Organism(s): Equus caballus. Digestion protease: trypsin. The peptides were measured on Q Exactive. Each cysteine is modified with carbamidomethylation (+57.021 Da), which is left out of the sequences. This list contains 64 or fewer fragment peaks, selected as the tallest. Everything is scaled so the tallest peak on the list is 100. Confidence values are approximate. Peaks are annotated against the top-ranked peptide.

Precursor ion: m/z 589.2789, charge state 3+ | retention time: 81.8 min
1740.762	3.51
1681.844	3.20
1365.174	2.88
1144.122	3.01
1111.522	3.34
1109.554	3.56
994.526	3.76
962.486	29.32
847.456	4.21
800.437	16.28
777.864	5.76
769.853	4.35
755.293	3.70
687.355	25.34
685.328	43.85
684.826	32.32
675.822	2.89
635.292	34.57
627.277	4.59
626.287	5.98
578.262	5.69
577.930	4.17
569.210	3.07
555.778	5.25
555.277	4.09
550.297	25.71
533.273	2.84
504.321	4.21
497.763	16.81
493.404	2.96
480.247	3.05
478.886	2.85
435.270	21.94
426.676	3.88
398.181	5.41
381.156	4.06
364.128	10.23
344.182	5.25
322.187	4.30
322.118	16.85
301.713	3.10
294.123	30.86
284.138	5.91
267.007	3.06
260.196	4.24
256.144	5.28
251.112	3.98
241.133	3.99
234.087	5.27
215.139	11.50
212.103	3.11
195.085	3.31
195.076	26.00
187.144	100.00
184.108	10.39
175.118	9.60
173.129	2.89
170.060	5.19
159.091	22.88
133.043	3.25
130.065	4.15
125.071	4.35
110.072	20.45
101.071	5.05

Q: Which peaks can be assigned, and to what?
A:
ion	m/z
y1 +R	175.12
y2 +F	322.19
y3 +L	435.27
y4 +D	550.30
y5 +H	687.36
y5++	344.18
y6 +L	800.44
y8 +GH	994.53
y8++	497.76
y9 +D	1109.55
y9++	555.28
y10++ +C	635.29
y11++ +V	684.83
y12++ +W	777.86
b2 +NP	212.10
b3 +W	398.18
y4-NH3	533.27
y10-H2O++	626.29
y11-H2O++	675.82
b2-NH3	195.08
b3-NH3	381.16
a2	184.11
int(GH)	195.09
int(PW-CO)	256.14
int(PW)	284.14
Imm-H	110.07
Imm-C(cam)	133.04
Imm-W	159.09
y9++ M+1	555.78
y11++ M+1	685.33

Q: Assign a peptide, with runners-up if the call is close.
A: NPWVCDGHLHDLFR
Estimated confidence: 99%